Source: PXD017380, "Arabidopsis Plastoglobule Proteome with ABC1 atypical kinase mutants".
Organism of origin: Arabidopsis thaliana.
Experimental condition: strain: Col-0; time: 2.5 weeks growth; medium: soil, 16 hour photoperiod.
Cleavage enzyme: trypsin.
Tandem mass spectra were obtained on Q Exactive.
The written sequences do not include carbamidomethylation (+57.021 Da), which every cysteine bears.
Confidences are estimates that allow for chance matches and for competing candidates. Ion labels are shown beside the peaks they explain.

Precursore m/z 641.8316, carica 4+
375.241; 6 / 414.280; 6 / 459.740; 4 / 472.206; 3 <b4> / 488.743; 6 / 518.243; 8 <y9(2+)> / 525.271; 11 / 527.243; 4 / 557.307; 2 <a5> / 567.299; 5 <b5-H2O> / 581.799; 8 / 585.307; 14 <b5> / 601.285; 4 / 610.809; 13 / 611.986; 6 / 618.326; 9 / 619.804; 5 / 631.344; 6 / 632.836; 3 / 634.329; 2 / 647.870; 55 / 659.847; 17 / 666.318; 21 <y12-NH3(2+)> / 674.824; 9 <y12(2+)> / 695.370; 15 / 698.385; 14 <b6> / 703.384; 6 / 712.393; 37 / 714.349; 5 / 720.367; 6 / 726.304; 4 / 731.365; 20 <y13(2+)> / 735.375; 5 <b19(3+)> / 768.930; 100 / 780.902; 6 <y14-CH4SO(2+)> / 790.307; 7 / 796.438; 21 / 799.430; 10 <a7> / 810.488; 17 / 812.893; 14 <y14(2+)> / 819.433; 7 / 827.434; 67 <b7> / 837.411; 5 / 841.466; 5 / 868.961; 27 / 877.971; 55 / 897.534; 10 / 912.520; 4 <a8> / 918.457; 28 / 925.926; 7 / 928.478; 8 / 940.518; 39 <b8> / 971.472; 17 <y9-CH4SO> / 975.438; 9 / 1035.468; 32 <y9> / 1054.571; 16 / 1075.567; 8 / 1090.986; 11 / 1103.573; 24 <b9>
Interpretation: GREEILELYLQGKPM(+15.99)SEDVDVK
Match confidence: 90%
Modified residues: oxidation on M15
Monoisotopic mass: 2563.2840 Da
Error: +5.2 ppm
Share of listed intensity explained: 35%
Bond coverage: 9 of 21
Order not fixed by the main ion series: G1-E4, Q11-K13, P14-V19, D20-K22